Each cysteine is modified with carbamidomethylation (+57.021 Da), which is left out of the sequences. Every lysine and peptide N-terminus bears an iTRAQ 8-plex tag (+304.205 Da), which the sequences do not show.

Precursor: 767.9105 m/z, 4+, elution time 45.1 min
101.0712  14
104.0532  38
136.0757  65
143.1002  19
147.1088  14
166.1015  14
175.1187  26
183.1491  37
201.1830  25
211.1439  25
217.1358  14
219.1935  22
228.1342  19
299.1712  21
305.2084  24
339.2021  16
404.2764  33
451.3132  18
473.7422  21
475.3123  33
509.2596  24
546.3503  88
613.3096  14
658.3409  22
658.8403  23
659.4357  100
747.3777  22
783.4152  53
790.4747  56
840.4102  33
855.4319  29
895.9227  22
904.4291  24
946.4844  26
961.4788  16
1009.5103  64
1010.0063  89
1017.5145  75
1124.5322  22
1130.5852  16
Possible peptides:
1. VAAIM[Oxidation]LEPLQGEGGVRPGDIEYFQR selected as M+3 (high, 95%)
Monoisotopic mass: 3064.5959 Da
Order taken from the database: L6-E7, P8-L9, G11-E12, G13-R16, P17-D19, I20-E21, Y22-Q24
Explained peaks:
101.07 → imm(Q)
104.05 → imm(M)
136.08 → imm(Y)
175.12 → y1
183.15 → PL-28 internal
211.14 → PL internal
299.17 → LQG internal
339.20 → PLQ internal
404.28 → b1
475.31 → b2
546.35 → b3
613.31 → y4
659.44 → b4
747.38 → y13^2+
840.41 → y15^2+
855.43 → y6
895.92 → y16-17^2+
904.43 → y16^2+
1009.51 → y18^2+
1010.01 → y18^2+ M+1
1124.53 → y9
1130.59 → y20^2+

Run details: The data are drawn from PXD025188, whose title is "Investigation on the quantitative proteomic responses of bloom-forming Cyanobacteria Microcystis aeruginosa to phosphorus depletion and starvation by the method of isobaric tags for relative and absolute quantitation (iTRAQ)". The origin of the sample is Microcystis aeruginosa. enzyme=trypsin. Setup: Q Exactive HF, HCD.